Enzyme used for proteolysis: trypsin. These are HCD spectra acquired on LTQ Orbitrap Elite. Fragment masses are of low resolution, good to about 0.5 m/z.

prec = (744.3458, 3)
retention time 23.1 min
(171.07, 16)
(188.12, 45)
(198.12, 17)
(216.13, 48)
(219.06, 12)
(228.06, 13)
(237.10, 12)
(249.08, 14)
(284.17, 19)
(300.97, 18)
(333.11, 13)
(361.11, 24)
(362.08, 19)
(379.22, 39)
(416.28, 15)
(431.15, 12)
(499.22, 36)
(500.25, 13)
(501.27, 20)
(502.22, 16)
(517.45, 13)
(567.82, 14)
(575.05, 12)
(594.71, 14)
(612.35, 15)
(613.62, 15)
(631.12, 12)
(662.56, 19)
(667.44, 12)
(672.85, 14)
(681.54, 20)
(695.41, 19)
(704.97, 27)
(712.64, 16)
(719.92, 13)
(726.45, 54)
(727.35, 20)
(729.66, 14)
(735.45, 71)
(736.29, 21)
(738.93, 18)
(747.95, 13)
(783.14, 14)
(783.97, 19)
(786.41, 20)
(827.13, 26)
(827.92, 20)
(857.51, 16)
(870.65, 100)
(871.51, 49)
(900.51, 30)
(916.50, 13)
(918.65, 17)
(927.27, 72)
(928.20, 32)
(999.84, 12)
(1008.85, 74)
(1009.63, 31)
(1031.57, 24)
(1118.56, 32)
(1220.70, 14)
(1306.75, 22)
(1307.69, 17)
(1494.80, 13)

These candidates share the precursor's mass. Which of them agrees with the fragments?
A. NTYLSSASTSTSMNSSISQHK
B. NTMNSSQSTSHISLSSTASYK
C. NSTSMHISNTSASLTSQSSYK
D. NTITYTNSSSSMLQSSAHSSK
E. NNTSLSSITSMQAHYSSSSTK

Answer: A
Tally of matched b and y ions: 17 for A, 2 for B, 1 for C, 5 for D and 2 for E.

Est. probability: 99%
Fragment annotation:
mz,ion
188.12,a2
198.12,b2-H2O
216.13,b2
284.17,y2
361.11,b3-H2O
379.22,b3
499.22,y4
500.25,y4 isotope
612.35,y5
672.85,y19+++
695.41,y13-H2O++
747.95,y14++
786.41,y7
827.13,y16++
870.65,y17++
900.51,y8
927.27,y18++
1008.85,y19++
1031.57,y9
1118.56,y10
1306.75,y12
1307.69,y12 isotope
1494.80,y14